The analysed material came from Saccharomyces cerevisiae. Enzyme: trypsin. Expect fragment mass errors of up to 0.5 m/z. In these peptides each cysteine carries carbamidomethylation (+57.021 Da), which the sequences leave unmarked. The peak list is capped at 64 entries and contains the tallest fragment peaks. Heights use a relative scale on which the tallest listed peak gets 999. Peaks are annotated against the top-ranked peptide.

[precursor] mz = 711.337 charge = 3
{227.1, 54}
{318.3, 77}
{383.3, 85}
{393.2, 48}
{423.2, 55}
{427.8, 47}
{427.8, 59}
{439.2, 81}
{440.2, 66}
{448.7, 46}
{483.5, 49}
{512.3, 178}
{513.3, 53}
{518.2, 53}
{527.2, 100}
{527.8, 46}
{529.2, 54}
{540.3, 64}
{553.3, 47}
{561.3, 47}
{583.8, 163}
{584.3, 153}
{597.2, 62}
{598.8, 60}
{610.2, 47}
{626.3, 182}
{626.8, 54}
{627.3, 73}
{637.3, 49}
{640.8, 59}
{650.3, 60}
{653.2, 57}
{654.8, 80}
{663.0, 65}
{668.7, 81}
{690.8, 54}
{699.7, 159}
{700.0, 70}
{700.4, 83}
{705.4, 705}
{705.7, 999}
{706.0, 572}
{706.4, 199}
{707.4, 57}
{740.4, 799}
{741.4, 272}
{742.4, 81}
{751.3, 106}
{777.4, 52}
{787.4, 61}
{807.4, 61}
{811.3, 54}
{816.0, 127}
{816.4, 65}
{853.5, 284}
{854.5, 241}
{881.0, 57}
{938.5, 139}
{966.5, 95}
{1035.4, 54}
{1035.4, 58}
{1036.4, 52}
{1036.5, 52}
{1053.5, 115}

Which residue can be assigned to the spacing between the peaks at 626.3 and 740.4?
The interval measures 114.1 and matches asparagine (N), residue mass 114.0.

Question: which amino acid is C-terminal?
Arginine, i.e. R.

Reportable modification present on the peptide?
None to report.

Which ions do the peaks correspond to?
705.7  precursor-H2O+++
740.4  y(6)
853.5  y(7)
741.4  y(6) M+1
626.3  y(5)
512.3  y(4)
583.8  b(10)++
816.0  y(14)++
1053.5  b(9)
527.2  b(9)++
966.5  y(8)
383.3  y(3)
668.7  y(17)+++
540.3  y(9)++
787.4  y(13)++
1035.4  b(9)-H2O
811.3  b(7)
513.3  y(4) M+1

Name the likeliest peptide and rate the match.
EQDEGHDLELLLNNEHAR (firm, 99%)

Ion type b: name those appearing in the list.
b7, b9 and b10.

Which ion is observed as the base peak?
m/z 705.7 corresponds to precursor-H2O+++, i.e. the whole peptide after loss of water.

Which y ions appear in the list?
y3, y4, y5, y6, y7, y8, y9, y13, y14 and y17.

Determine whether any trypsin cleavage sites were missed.
Count: 0.